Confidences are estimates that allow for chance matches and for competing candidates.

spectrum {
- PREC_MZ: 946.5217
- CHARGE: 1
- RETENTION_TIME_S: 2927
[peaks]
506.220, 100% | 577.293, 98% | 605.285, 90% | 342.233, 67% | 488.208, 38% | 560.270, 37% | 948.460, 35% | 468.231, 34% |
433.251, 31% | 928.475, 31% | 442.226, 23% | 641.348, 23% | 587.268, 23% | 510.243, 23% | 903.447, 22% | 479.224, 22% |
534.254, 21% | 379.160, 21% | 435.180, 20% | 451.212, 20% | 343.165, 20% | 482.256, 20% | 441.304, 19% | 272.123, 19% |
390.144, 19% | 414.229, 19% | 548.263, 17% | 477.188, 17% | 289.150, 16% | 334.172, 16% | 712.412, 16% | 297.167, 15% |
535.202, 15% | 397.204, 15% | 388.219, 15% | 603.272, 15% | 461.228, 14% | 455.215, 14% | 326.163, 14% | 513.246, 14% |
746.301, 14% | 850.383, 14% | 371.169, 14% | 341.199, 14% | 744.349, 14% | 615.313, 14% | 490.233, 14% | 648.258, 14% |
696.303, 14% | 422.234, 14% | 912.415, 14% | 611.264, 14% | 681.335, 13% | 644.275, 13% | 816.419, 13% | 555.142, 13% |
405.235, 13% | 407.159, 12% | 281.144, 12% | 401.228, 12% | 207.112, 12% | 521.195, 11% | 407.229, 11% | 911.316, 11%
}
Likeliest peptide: AYVGDVPIL (98%)
Modifications: none | Molecular formula: C45H71N9O13 | Monoisotopic mass: 945.5171 Da | Precursor error: -2.9 ppm | Backbone bonds with an ion: 4 of 8 | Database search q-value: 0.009 | Taxon: Homo sapiens | Neutral mass: 945.514 Da | Stretches of unproven order: A1-Y2, G4-D5, P7-L9
Matched peaks: 506.220 b5; 577.293 a6; 605.285 b6; 342.233 y3; 488.208 b5-H2O; 587.268 b6-H2O; 435.180 internal YVGD; 441.304 y4; 272.123 internal VGD; 334.172 b3; 712.412 y7; 207.112 a2

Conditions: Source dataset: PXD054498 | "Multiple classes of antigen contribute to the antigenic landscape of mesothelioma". Sample source (organism): Homo sapiens. Recorded for this sample: material: pleural effusion cells; clinical group: epithelioid malignant pleural mesothelioma; extract: HLA class I peptides (W6/32 immunoprecipitation). Keep in mind that nobody digested this sample with a protease before measuring it. The spectra were recorded on Bruker Daltonics timsTOF series.